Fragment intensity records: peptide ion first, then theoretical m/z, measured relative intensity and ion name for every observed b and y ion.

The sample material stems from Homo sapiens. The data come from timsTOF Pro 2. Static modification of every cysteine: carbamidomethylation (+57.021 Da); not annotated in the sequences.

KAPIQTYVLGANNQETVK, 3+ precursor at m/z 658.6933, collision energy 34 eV
537.283; 91% = y10++
538.335; 53% = b5
639.382; 75% = b6
718.373; 88% = y6
802.446; 82% = b7
832.416; 98% = y7
901.514; 93% = b8
903.453; 90% = y8
960.474; 42% = y9
1014.598; 78% = b9
1073.559; 100% = y10
1172.627; 55% = y11
1436.738; 50% = y13

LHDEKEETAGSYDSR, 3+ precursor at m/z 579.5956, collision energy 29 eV
251.150; 50% = b2
262.151; 72% = y2
441.204; 43% = b7++
599.273; 63% = b11++
627.273; 52% = y5
684.295; 64% = y6
738.318; 78% = b13++
743.818; 100% = y13++
982.448; 46% = b8
985.422; 73% = y9
1053.485; 30% = b9

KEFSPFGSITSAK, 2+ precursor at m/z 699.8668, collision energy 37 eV
406.230; 92% = y4
492.245; 58% = b4
606.346; 100% = y6
810.436; 70% = y8
880.420; 56% = b8
907.488; 43% = y9
994.520; 61% = y10
1094.552; 56% = b10
1270.631; 42% = y12

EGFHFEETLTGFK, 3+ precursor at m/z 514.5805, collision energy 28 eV
294.181; 46% = y2
351.203; 100% = y3
452.250; 89% = y4
471.199; 48% = b4
489.204; 6% = b8++
565.334; 96% = y5
604.801; 57% = y10++
618.267; 15% = b5
666.382; 58% = y6
706.846; 69% = y12++
747.310; 33% = b6
795.425; 53% = y7
876.352; 25% = b7
924.467; 42% = y8
977.400; 57% = b8
1090.484; 56% = b9

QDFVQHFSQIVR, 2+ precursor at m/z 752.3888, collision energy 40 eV
244.093; 48% = b2
387.271; 41% = y3
391.161; 66% = b3
490.230; 54% = b4
515.330; 37% = y4
602.362; 40% = y5
618.288; 60% = b5
749.430; 78% = y6
755.347; 44% = b6
886.489; 46% = y7
902.416; 43% = b7
1014.548; 100% = y8
1113.616; 32% = y9

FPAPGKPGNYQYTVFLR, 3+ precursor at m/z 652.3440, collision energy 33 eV
245.128; 65% = b2
316.166; 33% = b3
435.271; 42% = y3
534.340; 22% = y4
579.291; 100% = b11++
635.388; 16% = y5
679.349; 41% = y11++
743.396; 41% = y12++
798.451; 29% = y6
820.433; 61% = y14++
855.952; 42% = y15++
866.452; 32% = b9
904.478; 45% = y16++
1029.515; 26% = b10
1089.573; 16% = y8
1157.574; 15% = b11
1203.616; 9% = y9
1260.637; 18% = y10
1357.690; 19% = y11

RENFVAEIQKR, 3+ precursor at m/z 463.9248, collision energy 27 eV
400.194; 46% = b3
431.272; 45% = y3
544.357; 35% = y4
547.262; 72% = b4
646.331; 50% = b5
673.399; 42% = y5
717.368; 69% = b6
744.436; 100% = y6
843.505; 67% = y7
846.410; 18% = b7

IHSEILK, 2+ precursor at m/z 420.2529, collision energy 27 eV
251.150; 43% = b2
338.182; 61% = b3
467.225; 100% = b4
502.324; 33% = y4
580.309; 55% = b5
726.414; 60% = y6

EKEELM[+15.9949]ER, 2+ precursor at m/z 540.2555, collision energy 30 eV
258.145; 34% = b2
304.162; 58% = y2
387.187; 41% = b3
451.197; 47% = y3
564.281; 32% = y4
629.314; 27% = b5
693.324; 38% = y5
776.349; 22% = b6
822.366; 100% = y6
950.461; 25% = y7

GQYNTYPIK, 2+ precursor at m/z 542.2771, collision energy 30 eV
260.197; 54% = y2
357.250; 98% = y3
520.313; 54% = y4
621.361; 59% = y5
735.404; 100% = y6
898.467; 83% = y7

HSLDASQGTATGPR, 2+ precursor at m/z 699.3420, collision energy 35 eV
453.209; 76% = b4
524.246; 76% = b5
611.278; 54% = b6
659.347; 26% = y7
739.337; 82% = b7
787.406; 66% = y8
796.358; 54% = b8
874.438; 56% = y9
945.475; 89% = y10
1060.502; 99% = y11
1069.491; 100% = b11
1173.586; 86% = y12
1260.618; 67% = y13

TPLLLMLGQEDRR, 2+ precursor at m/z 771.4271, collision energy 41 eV
331.220; 66% = y2
538.360; 83% = b5
669.400; 100% = b6
760.370; 76% = y6
782.484; 75% = b7
967.565; 82% = b9
1117.578; 91% = y9
1211.634; 100% = b11